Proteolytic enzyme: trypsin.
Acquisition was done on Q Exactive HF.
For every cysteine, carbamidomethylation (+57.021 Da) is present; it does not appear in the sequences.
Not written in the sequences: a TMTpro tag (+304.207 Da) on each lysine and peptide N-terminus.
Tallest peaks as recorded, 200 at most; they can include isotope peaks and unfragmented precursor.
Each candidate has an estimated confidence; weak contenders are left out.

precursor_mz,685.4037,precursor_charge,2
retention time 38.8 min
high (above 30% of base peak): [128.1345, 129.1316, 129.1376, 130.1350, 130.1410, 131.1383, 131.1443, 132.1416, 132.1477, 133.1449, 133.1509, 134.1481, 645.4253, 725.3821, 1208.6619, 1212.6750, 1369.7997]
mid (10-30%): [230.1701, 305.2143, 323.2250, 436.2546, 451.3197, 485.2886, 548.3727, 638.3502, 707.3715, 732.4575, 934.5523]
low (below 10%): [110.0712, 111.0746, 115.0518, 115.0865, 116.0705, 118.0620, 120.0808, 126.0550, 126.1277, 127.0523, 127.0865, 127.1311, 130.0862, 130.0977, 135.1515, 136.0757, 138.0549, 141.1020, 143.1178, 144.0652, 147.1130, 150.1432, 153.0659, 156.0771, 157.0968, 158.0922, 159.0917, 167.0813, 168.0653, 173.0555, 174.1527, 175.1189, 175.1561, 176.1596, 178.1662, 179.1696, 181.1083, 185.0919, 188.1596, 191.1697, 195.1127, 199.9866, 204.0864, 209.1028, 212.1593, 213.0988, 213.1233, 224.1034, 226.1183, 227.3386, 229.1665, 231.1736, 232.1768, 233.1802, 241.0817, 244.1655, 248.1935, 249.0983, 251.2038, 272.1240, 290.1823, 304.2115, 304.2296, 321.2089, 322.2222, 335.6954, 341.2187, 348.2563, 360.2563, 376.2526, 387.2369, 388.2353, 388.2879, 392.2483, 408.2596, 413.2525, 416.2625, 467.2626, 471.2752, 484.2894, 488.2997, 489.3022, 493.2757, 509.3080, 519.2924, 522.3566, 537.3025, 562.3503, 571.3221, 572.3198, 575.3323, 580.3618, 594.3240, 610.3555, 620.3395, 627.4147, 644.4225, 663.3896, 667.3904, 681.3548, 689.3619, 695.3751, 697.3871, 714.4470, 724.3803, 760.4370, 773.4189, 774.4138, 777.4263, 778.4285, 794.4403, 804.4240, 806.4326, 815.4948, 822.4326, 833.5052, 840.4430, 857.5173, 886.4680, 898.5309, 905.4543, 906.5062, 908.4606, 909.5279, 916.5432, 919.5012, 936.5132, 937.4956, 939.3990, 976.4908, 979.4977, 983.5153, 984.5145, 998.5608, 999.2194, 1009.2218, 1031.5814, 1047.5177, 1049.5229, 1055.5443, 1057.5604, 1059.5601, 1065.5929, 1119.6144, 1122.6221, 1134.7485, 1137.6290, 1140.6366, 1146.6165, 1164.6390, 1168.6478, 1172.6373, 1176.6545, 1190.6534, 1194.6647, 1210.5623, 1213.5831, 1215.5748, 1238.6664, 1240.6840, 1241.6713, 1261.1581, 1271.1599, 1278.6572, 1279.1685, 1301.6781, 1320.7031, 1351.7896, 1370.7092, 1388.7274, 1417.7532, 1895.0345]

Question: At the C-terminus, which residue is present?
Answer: That is lysine (K).

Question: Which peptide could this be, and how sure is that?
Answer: MTTSPPK [99%]

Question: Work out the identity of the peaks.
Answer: 128.1345 is reporter, 129.1316 is reporter, 130.1410 is reporter, 130.1350 is reporter, 1369.7997 is prec+, 133.1449 is reporter, 131.1443 is reporter, 134.1481 is reporter, 129.1376 is reporter, 645.4253 is y3+, 132.1477 is reporter, 133.1509 is reporter, 131.1383 is reporter, 132.1416 is reporter, 725.3821 is b4+, 451.3197 is y1+, 548.3727 is y2+, 436.2546 is b1+, 732.4575 is y4+, 638.3502 is b3+, 707.3715 is b4-H2O+, 305.2143 is intact tag, 934.5523 is y6+, 537.3025 is b2+, 697.3871 is a4+, 408.2596 is a1+, 833.5052 is y5+, 620.3395 is b3-H2O+, 610.3555 is a3+, 804.4240 is b5-H2O+, 627.4147 is y3-H2O+, 127.1311 is reporter, 509.3080 is a2+, 185.0919 is internal SP, 519.2924 is b2-H2O+, 794.4403 is a5+, 714.4470 is y4-H2O+, 157.0968 is internal SP-CO, 916.5432 is y6-H2O+, 822.4326 is b5+, 135.1515 is reporter, 195.1127 is internal PP, 815.4948 is y5-H2O+, 167.0813 is internal SP-H2O, 126.1277 is reporter

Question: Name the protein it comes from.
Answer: E3 ubiquitin-protein ligase UBR4 (Ubr4, Q2TL32), residues 1472 to 1478; it is shared, with other genes numbering 1.